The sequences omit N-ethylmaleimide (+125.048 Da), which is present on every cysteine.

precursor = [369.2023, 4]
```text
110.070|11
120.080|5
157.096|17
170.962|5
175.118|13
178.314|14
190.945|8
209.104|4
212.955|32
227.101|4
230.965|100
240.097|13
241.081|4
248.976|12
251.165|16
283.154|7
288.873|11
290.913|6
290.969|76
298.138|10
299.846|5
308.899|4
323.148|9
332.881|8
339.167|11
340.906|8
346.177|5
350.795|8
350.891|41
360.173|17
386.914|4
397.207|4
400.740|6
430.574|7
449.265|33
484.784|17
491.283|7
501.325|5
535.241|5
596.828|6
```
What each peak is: 175.118 y_1, 501.325 y_4, 251.165 y_4++, 400.740 y_7++, 449.265 y_8++, 299.846 y_8+++, 484.784 y_9++, 596.828 y_11++, 430.574 y_12+++, 157.096 a_2, 397.207 int PLAD, 110.070 imm. H
ID: SPPSHAPLADIGRR (0.99)
Theoretical neutral mass: 1472.7848 Da
Share of listed intensity explained: 24%
Backbone bonds with an ion: 7 of 13
Residues the ladder does not order: S1-P2, S4-H5, L8-D10, I11-R13

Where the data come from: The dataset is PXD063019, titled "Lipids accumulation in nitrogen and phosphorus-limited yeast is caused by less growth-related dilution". The study's record names Yarrowia lipolytica and Rhodotorula toruloides. Sample conditions: strain: IFO0880; material: cells; method: label-free data-dependent acquisition, Orbitrap Fusion Lumos. The protease here was trypsin. Ions fragmented via HCD.